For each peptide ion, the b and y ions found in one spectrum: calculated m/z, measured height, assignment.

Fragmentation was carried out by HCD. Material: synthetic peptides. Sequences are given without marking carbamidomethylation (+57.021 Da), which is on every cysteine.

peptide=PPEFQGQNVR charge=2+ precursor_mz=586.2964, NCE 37
175.1190 31 y1
195.1128 9 b2
274.1874 6 y2
324.1554 14 b3
388.2303 8 y3
424.7223 3 y7 2+
471.2238 6 b4
516.2889 7 y4
537.7700 47 y9 2+
573.3104 69 y5
599.2824 7 b5
656.3038 2 b6
701.3689 46 y6
784.3624 4 b7
848.4373 100 y7
898.4053 6 b8
977.4799 76 y8
1074.5327 97 y9

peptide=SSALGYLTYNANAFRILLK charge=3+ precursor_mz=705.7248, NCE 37
147.1128 100 y1
175.0713 33 b2
187.1441 21 y3 2+
246.1084 69 b3
260.1969 46 y2
373.2809 11 y3
580.3510 12 y10 2+
642.4661 16 y5
789.5345 21 y6
860.5717 25 y7
974.6146 33 y8
1045.6517 37 y9
1159.6946 49 y10
1322.7579 31 y11
1423.8057 31 y12

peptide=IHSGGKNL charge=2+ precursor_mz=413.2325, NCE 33
132.1019 7 y1
246.1448 13 y2
251.1503 100 b2
338.1823 14 b3
347.6852 29 b7 2+
356.6905 17 y7 2+
374.2398 4 y3
488.2827 6 y5
575.3148 20 y6
580.3202 7 b6
712.3737 6 y7

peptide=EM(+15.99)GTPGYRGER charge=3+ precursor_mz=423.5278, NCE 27
175.1190 3 y1
277.0853 1 b2
340.6774 1 y5 2+
361.1830 1 y3
369.1881 4 y6 2+
417.7145 89 y7 2+
468.2383 7 y8 2+
496.7491 100 y9 2+
570.2667 3 y10 2+
834.4217 1 y7

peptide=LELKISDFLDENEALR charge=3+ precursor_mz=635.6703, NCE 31
175.1190 17 y1
243.1339 21 b2
288.2030 11 y2
356.2180 2 b3
359.2401 20 y3
400.2316 2 b7 2+
484.3130 4 b4
488.2827 21 y4
597.3970 6 b5
602.3256 42 y5
684.4291 4 b6
731.3682 34 y6
775.3965 2 y13 2+
799.4560 22 b7
831.9385 5 y14 2+
846.3952 100 y7
896.4598 2 y15 2+
946.5244 37 b8
959.4792 14 y8
1059.6085 4 b9
1106.5476 1 y9
1174.6354 5 b10
1308.6067 2 y11

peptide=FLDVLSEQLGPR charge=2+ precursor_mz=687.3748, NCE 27
175.1190 1 y1
261.1598 30 b2
272.1717 9 y2
329.1932 22 y3
376.1867 65 b3
442.2773 7 y4
450.2509 2 y8 2+
475.2551 22 b4
499.7851 2 y9 2+
557.2986 1 y10 2+
570.3358 12 y5
588.3392 8 b5
613.8406 1 y11 2+
675.3712 2 b6
699.3784 19 y6
786.4105 100 y7
804.4138 1 b7
899.4945 93 y8
932.4724 2 b8
998.5629 23 y9
1045.5564 4 b9
1113.5898 85 y10
1226.6740 3 y11

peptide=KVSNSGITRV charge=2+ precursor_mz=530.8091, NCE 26
228.1707 17 b2
274.1874 2 y2
315.2027 4 b3
375.2350 5 y3
429.2456 2 b4
466.7616 2 y9 2+
472.2696 10 b9 2+
488.3191 2 y4
516.2776 3 b5
545.3406 15 y5
573.2991 1 b6
632.3726 14 y6
686.3832 3 b7
746.4155 10 y7
787.4308 1 b8
833.4476 100 y8
932.5160 39 y9

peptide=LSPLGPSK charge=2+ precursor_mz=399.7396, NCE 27
147.1128 3 y1
201.1234 20 b2
234.1448 1 y2
251.1552 1 y5 2+
298.1761 1 b3
299.6816 100 y6 2+
331.1976 5 y3
343.1976 4 y7 2+
388.2191 29 y4
501.3031 15 y5
598.3559 65 y6
685.3879 12 y7

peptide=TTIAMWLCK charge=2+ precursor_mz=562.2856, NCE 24
147.1128 7 y1
203.1026 47 b2
307.1435 14 y2
316.1867 8 b3
387.2238 13 b4
420.2275 10 y3
461.2379 21 y7 2+
511.7617 4 y8 2+
518.2643 2 b5
606.3068 25 y4
737.3473 46 y5
808.3844 100 y6
921.4685 90 y7
1022.5162 5 y8

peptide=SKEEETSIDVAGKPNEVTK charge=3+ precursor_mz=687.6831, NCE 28
147.1128 2 y1
216.1343 1 b2
248.1605 2 y2
345.1768 1 b3
408.2347 1 y7 2+
436.7455 1 y8 2+
472.2640 1 y9 2+
474.2195 1 b4
510.2300 2 b9 2+
521.7982 3 y10 2+
595.2828 2 b11 2+
687.3672 100 y6
687.8410 37 b13 2+
729.8936 1 y14 2+
791.3417 1 b7
794.4149 3 y15 2+
857.9102 1 b16 2+
858.9362 2 y16 2+
872.4836 3 y8
904.4258 1 b8
907.4443 1 b17 2+
923.4575 2 y17 2+
943.5208 2 y9
957.9682 1 b18 2+
1019.4528 5 b9
1118.5211 1 b10
1246.5797 1 b12

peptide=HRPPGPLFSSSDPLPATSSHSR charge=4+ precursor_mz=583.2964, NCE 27
294.1673 5 b2
337.6645 3 y6 2+
378.2192 3 b7 2+
421.7094 72 y8 2+
451.7534 4 b8 2+
459.2299 15 b13 3+
486.2419 4 y4
495.2694 4 b9 2+
496.9247 2 b14 3+
526.7778 3 y10 2+
529.2756 2 b15 3+
538.7855 3 b10 2+
573.2739 11 y5
582.3015 5 b11 2+
639.8149 100 b12 2+
671.3233 3 y13 2+
674.3217 17 y6
688.3413 35 b13 2+
714.8393 2 y14 2+
719.3555 2 b21 3+
744.8834 43 b14 2+
755.4311 2 b7
788.3735 4 y15 2+
842.4115 75 y8
955.4955 2 y9

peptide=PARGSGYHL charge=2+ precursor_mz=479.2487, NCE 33
132.1019 2 y1
169.0972 1 b2
269.1608 22 y2
325.1983 3 b3
413.7014 21 b8 2+
430.7223 1 y8 2+
469.2518 1 b5
526.2732 10 b6
633.2991 2 y6
689.3365 100 b7
826.3954 5 b8
860.4373 2 y8

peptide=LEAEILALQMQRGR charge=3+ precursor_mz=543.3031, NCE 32
175.1190 1 y1
232.1404 1 y2
243.1339 18 b2
314.1711 6 b3
324.1739 1 y5 2+
388.2032 1 y6 2+
443.2137 2 b4
444.7452 2 y7 2+
480.2638 9 y8 2+
516.3001 1 y4
536.8058 19 y9 2+
556.2977 1 b5
593.3479 20 y10 2+
647.3406 1 y5
657.8691 19 y11 2+
693.3878 100 y12 2+
757.9090 29 y13 2+
775.3992 1 y6
888.4832 1 y7
959.5203 1 y8
1072.6044 1 y9